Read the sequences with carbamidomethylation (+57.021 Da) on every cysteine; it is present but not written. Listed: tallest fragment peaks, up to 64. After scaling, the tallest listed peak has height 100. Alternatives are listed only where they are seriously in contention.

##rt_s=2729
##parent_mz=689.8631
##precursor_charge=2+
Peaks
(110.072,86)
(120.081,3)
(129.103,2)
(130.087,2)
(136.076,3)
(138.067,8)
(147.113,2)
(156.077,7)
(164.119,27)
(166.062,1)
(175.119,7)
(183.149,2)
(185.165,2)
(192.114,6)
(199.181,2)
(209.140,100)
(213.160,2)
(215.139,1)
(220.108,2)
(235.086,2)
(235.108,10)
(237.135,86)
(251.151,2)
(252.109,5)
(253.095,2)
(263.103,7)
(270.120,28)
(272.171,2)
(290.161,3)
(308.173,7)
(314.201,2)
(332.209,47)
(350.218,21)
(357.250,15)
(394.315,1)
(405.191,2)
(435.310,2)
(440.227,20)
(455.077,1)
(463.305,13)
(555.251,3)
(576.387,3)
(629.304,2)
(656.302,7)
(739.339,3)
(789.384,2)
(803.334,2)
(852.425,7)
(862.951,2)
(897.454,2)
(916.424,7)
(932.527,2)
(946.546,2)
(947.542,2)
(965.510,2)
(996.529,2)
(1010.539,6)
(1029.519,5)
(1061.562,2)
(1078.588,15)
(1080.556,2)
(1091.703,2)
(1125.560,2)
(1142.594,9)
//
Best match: HVIILM[Oxidation]TDGLHN
Confidence: confident, 99%
Modified residues: oxidation on M6; Molecular formula: C60H99N17O18S; Calculated monoisotopic mass: 1377.7075 Da; Precursor mass error: +3.0 ppm; Cleavages seen: 9 of 11; Protein match: Complement factor B (CFB, P00751); Location: 382-393; Protein's organism: Homo sapiens; Neutral mass: 1377.712 Da; Residues whose order the peaks leave open: H1-V2, H11-N12
Fragment matches:
- immonium H, 110.072
- internal-VI-CO, 185.165
- a2, 209.140
- internal-VI, 213.160
- b2, 237.135
- internal-LH, 251.151
- y2-H2O, 252.109
- y2-NH3, 253.095
- y2, 270.120
- internal-GLH, 308.173
- b3-H2O, 332.209
- b3, 350.218
- a4, 435.310
- y4, 440.227
- b4, 463.305
- y5, 555.251
- b5, 576.387
- y6, 656.302
- y7-CH4SO, 739.339
- y7, 803.334
- y8-CH4SO, 852.425
- y8, 916.424
- b9-CH4SO, 932.527
- y9-CH4SO, 965.510
- b9, 996.529
- y9, 1029.519
- y10-CH4SO, 1078.588
- y10-NH3, 1125.560
- y10, 1142.594

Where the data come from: The material is from Homo sapiens. These are HCD spectra.